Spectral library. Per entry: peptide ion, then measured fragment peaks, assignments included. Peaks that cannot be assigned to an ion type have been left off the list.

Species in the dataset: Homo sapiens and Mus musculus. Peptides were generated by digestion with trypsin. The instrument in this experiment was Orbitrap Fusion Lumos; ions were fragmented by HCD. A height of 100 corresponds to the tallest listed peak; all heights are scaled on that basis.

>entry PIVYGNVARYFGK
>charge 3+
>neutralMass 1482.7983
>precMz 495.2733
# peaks
147.113[8] [y1]
183.149[91] [a2]
185.165[11] [internal IV-28]
186.124[4] [y2-18]
204.135[12] [y2]
211.144[35] [b2]
213.160[5] [internal IV]
235.145[23] [internal VY-28]
263.140[7] [internal VY]
310.213[9] [b3]
335.136[5] [internal YGN]
351.203[4] [y3]
434.204[4] [internal VYGN]
477.763[5] [y8^2]
506.273[23] [y9^2]
514.264[20] [y4]
579.293[5] [y10-17^2]
587.805[79] [y10^2]
628.827[5] [y11-17^2]
637.339[100] [y11^2]
670.368[6] [y5]
693.881[28] [y12^2]
724.382[3] [y6-17]
741.405[26] [y6]
840.474[10] [y7]
954.517[9] [y8]
994.514[6] [y9-17]
1011.538[50] [y9]
1157.577[3] [y10-17]
1174.601[26] [y10]
Chance of being right: 0.99

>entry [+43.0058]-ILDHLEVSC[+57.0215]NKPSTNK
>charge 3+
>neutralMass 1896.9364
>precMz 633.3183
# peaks
147.113[19] [y1]
157.097[21] [b1]
253.093[12] [internal DH]
261.156[9] [y2]
366.177[14] [internal LDH]
474.732[7] [y8^2]
479.261[11] [internal LDHL]
505.251[27] [y13^3]
518.248[13] [y9^2]
522.267[17] [b4]
528.278[9] [y5-18]
529.263[8] [y5-17]
543.595[20] [y14^3]
546.288[100] [y5]
567.782[12] [y10^2]
581.289[44] [y15^3]
627.315[10] [p-18^3]
627.645[56] [p-17^3]
635.350[12] [b5]
674.383[13] [y6]
688.845[27] [y12^2]
757.374[39] [y13^2]
764.393[42] [b6]
788.426[16] [y7]
814.888[55] [y14^2]
862.922[11] [y15-17^2]
863.460[27] [b7]
871.430[44] [y15^2]
932.481[9] [b8-18]
948.456[12] [y8]
950.491[9] [b8]
1035.487[23] [y9]
1134.555[12] [y10]
1224.567[9] [b10]
1263.597[12] [y11]
Chance of being right: 0.85